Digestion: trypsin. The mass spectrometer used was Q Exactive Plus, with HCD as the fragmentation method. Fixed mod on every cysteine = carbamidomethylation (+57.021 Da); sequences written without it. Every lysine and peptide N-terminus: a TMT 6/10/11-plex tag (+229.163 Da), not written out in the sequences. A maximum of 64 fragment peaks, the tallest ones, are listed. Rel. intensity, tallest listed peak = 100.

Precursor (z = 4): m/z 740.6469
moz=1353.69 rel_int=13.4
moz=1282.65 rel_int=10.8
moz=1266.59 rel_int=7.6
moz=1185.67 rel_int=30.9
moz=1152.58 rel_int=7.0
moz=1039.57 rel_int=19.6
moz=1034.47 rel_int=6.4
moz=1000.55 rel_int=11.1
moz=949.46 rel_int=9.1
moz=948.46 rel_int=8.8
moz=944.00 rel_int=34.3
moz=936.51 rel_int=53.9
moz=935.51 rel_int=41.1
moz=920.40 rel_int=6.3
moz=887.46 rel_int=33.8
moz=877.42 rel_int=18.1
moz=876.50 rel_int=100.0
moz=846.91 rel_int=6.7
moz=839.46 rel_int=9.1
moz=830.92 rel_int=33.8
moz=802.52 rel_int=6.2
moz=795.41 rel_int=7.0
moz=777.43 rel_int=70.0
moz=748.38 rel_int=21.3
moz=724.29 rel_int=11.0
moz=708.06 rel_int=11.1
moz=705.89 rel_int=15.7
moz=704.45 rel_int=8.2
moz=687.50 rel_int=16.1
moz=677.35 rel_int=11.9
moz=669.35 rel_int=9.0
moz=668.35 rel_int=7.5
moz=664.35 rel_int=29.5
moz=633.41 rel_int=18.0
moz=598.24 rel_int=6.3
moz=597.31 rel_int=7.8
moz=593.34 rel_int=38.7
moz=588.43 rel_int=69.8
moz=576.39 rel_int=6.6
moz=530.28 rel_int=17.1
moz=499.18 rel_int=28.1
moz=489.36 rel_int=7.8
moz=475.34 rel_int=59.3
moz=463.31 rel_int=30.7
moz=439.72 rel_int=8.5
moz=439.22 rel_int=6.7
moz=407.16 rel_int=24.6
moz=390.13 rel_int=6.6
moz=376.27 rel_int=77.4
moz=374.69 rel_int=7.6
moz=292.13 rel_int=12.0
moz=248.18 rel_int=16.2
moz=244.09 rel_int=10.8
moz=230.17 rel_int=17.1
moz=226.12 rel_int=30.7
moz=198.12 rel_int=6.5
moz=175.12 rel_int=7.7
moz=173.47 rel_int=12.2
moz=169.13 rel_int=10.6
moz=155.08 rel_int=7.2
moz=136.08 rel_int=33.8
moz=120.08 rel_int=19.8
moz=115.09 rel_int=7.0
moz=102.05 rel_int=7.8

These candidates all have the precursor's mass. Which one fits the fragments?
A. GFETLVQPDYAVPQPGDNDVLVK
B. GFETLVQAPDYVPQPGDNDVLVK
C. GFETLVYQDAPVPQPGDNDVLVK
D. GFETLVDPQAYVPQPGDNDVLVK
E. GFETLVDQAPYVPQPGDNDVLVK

Answer: C (GFETLVYQDAPVPQPGDNDVLVK). A count of matched b and y ions gives 11 for A, 11 for B, 14 for C, 12 for D and 11 for E.

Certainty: 0.99
Interpreted peaks: 876.50 b6 | 376.27 y1 | 777.43 b5 | 588.43 y3 | 475.34 y2 | 593.34 y9²⁺ | 136.08 imm. Y | 1185.67 y9 | 226.12 internal PQ | 664.35 b4 | 499.18 internal PGDND | 407.16 internal YQD | 120.08 imm. F | 1039.57 b7 | 230.17 whole tag | 687.50 y4 | 705.89 y11²⁺ | 1353.69 b10 | 292.13 internal YQ | 1282.65 b9 | 244.09 internal QD | 102.05 imm. E | 155.08 internal PG | 198.12 internal PQ-CO | 598.24 internal PGDNDV | 802.52 y5